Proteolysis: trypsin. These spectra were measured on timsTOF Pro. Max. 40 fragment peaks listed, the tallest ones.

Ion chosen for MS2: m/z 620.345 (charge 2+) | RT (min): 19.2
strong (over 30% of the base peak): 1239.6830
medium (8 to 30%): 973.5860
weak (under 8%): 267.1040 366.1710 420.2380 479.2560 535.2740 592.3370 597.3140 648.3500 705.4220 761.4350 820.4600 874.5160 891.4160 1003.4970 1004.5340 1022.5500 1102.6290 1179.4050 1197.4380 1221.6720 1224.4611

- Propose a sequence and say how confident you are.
  HEVILIDTTAK
Confidence: 0.99

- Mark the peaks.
  - precursor, 1239.6830
- y9, 973.5860
- y8, 874.5160
- y10, 1102.6290
- y7, 761.4350
- b6, 705.4220
- y5, 535.2740
- b5, 592.3370
- b4, 479.2560
- b7, 820.4600
- y6, 648.3500
- b3, 366.1710
- b9, 1022.5500
- y4, 420.2380
- b2, 267.1040
- b9-18, 1004.5340

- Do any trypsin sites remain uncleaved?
  The peptide contains none.

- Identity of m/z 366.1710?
  The ion at m/z 366.1710 is b3, corresponding to the first 3 residues (HEV), charge 1+.

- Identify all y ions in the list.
  y4, y5, y6, y7, y8, y9 and y10.

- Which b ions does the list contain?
  b2, b3, b4, b5, b6, b7 and b9.